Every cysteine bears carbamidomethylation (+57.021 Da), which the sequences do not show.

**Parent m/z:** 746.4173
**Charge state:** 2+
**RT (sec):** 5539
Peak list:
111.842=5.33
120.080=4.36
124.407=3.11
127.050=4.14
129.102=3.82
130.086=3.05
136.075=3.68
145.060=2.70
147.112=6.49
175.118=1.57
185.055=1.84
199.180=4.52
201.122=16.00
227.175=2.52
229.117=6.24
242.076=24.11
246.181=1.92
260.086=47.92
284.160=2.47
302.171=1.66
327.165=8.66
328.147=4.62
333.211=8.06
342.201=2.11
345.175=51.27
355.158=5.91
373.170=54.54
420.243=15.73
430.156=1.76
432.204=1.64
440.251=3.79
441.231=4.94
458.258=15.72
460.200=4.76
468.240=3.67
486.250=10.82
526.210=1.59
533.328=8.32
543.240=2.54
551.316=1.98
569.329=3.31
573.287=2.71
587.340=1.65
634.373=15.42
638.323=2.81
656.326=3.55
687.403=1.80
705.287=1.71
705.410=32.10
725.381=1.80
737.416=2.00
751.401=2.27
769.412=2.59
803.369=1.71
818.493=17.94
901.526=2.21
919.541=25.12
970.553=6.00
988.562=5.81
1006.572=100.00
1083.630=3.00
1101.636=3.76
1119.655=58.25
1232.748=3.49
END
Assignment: GSDIISTLATLSSVK [99%]
Chemical formula: C64H114N16O24
Explained intensity: 88%
Protein match: valine--tRNA ligase (AXG93_1390s1080, A0A176W9S8)
Location: 949-963
Neutral mass: 1490.820 Da
Peaks accounted for: {"b2-H2O": 127.050, "y1-H2O": 129.102, "y1-NH3": 130.086, "b2": 145.060, "y1": 147.112, "int II-CO": 199.180, "int IS": 201.122, "int II": 227.175, "int DI": 229.117, "b3-H2O": 242.076, "y2": 246.181, "b3": 260.086, "int IST-H2O": 284.160, "int IST": 302.171, "y3": 333.211, "int DII": 342.201, "a4": 345.175, "b4-H2O": 355.158, "b4": 373.170, "y4": 420.243, "a5": 458.258, "b5-H2O": 468.240, "b5": 486.250, "y5": 533.328, "b6": 573.287, "y6": 634.373, "b7-H2O": 656.326, "y7-H2O": 687.403, "y7": 705.410, "b8-H2O": 769.412, "y8": 818.493, "y9-H2O": 901.526, "y9": 919.541, "y10-H2O": 988.562, "y10": 1006.572, "y11-H2O": 1101.636, "y11": 1119.655, "y12": 1232.748}

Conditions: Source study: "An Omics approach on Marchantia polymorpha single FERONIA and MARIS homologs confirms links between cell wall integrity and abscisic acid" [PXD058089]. Sampled organism(s): Marchantia polymorpha. Enzyme used for proteolysis: trypsin. Instrument: Q Exactive Plus, HCD.